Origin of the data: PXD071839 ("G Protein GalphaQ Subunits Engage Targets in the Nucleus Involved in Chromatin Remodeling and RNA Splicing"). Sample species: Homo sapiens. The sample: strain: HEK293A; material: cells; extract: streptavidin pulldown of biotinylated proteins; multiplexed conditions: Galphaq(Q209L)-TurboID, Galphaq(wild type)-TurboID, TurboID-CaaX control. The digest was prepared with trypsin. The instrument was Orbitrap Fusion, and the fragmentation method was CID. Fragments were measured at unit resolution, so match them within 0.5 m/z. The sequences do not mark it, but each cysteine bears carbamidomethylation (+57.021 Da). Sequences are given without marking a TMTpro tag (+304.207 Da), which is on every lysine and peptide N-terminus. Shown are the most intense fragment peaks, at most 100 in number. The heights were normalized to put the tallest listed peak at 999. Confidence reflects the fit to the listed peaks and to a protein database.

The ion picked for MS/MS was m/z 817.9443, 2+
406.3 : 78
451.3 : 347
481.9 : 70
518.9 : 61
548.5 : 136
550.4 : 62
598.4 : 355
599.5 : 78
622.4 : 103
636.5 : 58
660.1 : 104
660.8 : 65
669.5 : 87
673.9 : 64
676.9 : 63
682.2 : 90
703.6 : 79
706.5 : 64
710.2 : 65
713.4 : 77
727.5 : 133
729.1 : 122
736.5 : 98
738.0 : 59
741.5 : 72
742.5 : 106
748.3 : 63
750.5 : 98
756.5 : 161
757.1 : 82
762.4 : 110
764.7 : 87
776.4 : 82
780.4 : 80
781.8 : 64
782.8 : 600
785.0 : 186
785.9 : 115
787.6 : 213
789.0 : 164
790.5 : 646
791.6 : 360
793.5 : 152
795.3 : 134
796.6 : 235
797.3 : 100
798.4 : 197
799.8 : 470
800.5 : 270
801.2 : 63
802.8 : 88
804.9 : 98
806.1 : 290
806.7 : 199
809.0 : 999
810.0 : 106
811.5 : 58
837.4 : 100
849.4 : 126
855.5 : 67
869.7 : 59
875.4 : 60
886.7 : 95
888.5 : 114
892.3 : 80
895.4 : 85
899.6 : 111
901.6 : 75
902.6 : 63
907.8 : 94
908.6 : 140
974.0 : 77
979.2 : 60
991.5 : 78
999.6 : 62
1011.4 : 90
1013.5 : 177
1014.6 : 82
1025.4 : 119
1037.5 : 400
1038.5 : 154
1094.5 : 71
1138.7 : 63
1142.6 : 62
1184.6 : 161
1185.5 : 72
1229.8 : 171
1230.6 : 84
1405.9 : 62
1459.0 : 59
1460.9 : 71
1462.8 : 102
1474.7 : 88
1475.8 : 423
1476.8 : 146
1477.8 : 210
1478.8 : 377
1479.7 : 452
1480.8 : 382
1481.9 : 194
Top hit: TSENTAEFK, 99%
Calculated monoisotopic mass: 1633.8808 Da; Error: -4.2 ppm; Explained intensity: 28%; Bond coverage: 8 of 8; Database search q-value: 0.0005; From protein: Transmembrane protein 131-like (TMEM131L, A2VDJ0); Protein's organism: Homo sapiens; Order not shown by the fragments: none
Peak annotations:
* 451.3 = y1
* 598.4 = y2
* 727.5 = y3
* 798.4 = y4
* 899.6 = y5
* 1013.5 = y6
* 1142.6 = y7
* 1229.8 = y8
* 406.3 = b1
* 622.4 = b3
* 736.5 = b4
* 837.4 = b5
* 908.6 = b6
* 1037.5 = b7
* 1184.6 = b8
* 780.4 = y4-18
* 809.0 = p-18(2+)
* 599.5 = y2 M+1
* 1014.6 = y6 M+1
* 1038.5 = b7 M+1
* 1185.5 = b8 M+1
* 1230.6 = y8 M+1